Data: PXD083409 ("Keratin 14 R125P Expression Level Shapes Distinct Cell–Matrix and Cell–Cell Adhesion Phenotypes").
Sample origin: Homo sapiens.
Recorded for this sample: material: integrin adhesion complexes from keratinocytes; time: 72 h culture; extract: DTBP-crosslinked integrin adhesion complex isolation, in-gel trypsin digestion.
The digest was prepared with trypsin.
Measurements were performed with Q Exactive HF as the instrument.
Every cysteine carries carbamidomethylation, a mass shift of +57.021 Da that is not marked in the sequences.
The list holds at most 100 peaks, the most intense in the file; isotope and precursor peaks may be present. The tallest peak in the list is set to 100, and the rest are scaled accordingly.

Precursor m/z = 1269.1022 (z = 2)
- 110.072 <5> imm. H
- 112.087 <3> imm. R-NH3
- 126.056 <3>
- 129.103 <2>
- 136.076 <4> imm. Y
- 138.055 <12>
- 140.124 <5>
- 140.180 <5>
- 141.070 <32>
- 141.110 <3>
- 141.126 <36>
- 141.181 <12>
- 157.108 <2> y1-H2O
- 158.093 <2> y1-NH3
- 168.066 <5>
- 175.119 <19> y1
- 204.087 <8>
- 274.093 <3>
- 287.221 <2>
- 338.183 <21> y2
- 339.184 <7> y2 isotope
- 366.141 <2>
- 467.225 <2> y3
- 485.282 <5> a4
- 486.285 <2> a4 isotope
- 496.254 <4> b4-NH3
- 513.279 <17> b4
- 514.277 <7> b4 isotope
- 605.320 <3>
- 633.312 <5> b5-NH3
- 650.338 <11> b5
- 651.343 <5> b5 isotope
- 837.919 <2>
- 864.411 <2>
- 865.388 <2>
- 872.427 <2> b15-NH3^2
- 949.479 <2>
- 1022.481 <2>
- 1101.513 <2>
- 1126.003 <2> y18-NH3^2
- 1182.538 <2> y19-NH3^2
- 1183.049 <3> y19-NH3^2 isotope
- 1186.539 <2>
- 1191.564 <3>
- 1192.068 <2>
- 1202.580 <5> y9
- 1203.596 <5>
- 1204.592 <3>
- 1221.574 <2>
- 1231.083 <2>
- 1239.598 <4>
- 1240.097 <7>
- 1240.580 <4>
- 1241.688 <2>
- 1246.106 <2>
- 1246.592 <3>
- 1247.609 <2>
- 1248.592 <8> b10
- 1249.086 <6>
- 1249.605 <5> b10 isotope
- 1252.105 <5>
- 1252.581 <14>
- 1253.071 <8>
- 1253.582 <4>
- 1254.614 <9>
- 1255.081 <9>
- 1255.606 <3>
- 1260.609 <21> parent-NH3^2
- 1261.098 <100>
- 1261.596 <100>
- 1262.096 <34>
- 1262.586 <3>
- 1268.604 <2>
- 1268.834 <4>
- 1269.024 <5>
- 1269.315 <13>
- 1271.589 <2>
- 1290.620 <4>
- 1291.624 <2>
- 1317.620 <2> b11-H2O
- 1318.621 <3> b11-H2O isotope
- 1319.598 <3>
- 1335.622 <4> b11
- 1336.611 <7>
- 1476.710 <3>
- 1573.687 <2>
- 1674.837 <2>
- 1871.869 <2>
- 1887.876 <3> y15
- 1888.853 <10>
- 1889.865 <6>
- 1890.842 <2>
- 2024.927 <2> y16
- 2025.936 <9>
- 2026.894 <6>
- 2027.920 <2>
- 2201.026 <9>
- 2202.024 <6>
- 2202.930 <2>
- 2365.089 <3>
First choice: RLNEHPSNNWSPQLSYFEYR
Certainty: 0.99
Competing matches: none
Mods: none; Formula: C114H161N33O34; Precursor error: +0.6 ppm; Bond coverage: 7 of 19; Organism: Homo sapiens; Cleavage: one end was not made by the enzyme; Order taken from the database: R1-E4, P6-W10, P12-F17